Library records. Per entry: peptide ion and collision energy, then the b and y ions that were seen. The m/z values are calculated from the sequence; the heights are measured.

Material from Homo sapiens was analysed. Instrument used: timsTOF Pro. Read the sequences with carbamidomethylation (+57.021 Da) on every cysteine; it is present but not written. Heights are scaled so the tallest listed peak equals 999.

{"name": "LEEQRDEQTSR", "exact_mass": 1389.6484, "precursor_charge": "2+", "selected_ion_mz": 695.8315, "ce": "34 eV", "mz": [363.199,372.177,491.257,656.336,735.327,771.363,900.406,1028.464], "rel_int": [811,189,942,396,999,735,396,923], "ion": ["y3+","b3+","y4+","b5+","y6+","b6+","b7+","b8+"]}

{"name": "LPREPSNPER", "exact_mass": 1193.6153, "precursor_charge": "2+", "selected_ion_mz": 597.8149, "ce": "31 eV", "mz": [367.245,401.214,515.257,699.342,794.416,828.385,1020.511], "rel_int": [200,999,626,959,613,373,400], "ion": ["b3+","y3+","y4+","y6+","b7+","y7+","b9+"]}

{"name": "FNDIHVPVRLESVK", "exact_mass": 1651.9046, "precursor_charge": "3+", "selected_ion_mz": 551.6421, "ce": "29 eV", "mz": [262.119,333.213,377.146,462.256,464.285,490.230,513.819,582.348,627.289,638.890,660.857,696.404,704.373,726.357,731.441,753.425,753.907,922.478,927.562,1026.631,1163.690], "rel_int": [988,411,655,655,511,699,810,588,699,322,633,999,611,155,133,533,389,422,278,111,222], "ion": ["b2+","y3+","b3+","y4+","y8++","b4+","y9++","y10++","b5+","y11++","b11++","y12++","b12++","b6+","y6+","y13++","b13++","b8+","y8+","y9+","y10+"]}

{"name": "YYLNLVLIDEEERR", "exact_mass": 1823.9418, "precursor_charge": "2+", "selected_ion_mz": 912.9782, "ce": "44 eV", "mz": [327.134,331.220,460.263,554.261,667.345,718.348,766.413,879.497,946.459,1107.609], "rel_int": [282,670,999,588,564,635,306,540,353,611], "ion": ["b2+","y2+","y3+","b4+","b5+","y5+","b6+","b7+","y7+","b9+"]}

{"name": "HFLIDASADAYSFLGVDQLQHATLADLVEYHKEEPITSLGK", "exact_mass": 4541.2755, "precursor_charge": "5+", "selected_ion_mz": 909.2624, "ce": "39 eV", "mz": [285.135,317.218,349.187,392.703,398.219,404.250,428.222,485.735,511.303,521.254,602.785,619.841,626.330,646.301,697.367,701.372,715.435,719.836,776.378,784.399,815.428,855.436,911.936,929.483,965.002,970.463,973.520,1021.544,1041.500,1072.068,1107.586,1176.116,1204.563,1240.145,1291.595], "rel_int": [627,548,411,382,235,431,401,480,999,989,578,627,627,774,431,98,196,656,842,627,411,441,264,196,98,411,411,127,108,264,490,431,206,98,264], "ion": ["b2+","y3+","b6++","b7++","b3+","y4+","b8++","b9++","b4+","b10++","b11++","y11++","b5+","b12++","b6+","y12++","y7+","b13++","b14++","b7+","y14++","b8+","b17++","y16++","y17++","b9+","y9+","y18++","b10+","y19++","y20++","y21++","b11+","y22++","b12+"]}

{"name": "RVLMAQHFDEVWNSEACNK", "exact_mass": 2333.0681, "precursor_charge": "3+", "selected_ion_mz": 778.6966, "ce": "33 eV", "mz": [261.156,418.732,421.186,492.223,492.266,500.301,549.779,571.338,614.301,618.769,663.835,699.397,708.298,749.817,818.346,822.341,836.456,921.933,1008.420,1037.467,1107.489,1236.531,1326.662], "rel_int": [678,690,511,488,749,571,452,833,500,119,725,119,131,809,928,583,761,345,606,999,131,262,369], "ion": ["y2+","b7++","y3+","y4+","b8++","b4+","b9++","b5+","b10++","y10++","b11++","b6+","y6+","y12++","y13++","y7+","b7+","b15++","y8+","b17++","y9+","y10+","b11+"]}

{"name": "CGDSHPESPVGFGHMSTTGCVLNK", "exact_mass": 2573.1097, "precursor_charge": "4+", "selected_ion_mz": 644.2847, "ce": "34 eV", "mz": [261.156,333.086,374.240,392.140,473.308,484.182,557.177,562.227,624.297,633.339,635.761,652.808,664.272,690.360,732.802,754.853,783.273,791.408,804.387,852.913,892.456,971.396,979.488,1051.412,1110.528], "rel_int": [808,648,223,638,446,606,478,510,393,351,999,489,298,223,234,298,223,457,117,648,850,500,244,457,255], "ion": ["y2+","b3+","y3+","b7++","y4+","b9++","b5+","b11++","y11++","y5+","b12++","y12++","b13++","y6+","b14++","y14++","b7+","y7+","y15++","y16++","y8+","b19++","y9+","b20++","y10+"]}